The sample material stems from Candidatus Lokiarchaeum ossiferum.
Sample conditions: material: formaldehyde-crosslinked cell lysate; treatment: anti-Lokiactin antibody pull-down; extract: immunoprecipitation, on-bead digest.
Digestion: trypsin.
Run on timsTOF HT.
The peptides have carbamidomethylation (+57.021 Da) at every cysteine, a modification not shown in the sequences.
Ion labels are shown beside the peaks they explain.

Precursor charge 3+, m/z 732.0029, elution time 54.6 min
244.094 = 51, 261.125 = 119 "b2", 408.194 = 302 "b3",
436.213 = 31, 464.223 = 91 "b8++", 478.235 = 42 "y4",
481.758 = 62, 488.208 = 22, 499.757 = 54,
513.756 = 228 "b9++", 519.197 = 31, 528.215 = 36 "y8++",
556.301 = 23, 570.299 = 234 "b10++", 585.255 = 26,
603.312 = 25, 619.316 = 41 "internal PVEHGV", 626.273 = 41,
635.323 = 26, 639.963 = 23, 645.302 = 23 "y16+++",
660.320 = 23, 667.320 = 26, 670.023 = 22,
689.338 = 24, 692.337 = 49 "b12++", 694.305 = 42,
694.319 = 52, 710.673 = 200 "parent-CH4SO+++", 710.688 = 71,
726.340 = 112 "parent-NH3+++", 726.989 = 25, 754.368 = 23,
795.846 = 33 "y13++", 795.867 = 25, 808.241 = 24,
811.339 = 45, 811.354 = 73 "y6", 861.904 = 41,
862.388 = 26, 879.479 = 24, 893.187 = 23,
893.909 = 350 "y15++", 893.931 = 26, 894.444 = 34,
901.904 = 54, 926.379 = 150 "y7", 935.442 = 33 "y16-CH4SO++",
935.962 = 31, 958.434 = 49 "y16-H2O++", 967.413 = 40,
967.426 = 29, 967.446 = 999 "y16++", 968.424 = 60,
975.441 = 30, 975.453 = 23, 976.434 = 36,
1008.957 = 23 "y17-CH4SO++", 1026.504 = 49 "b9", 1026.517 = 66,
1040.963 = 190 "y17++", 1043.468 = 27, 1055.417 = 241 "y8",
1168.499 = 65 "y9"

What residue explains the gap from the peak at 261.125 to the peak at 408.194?
Gap of 147.069 observed, consistent with residue mass 147.068 for phenylalanine (F).

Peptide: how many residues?
Residues: 18.

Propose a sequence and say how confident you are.
LM(+15.99)FPVEHGVIEDWM(+15.99)AMEK
ID confidence: fairly high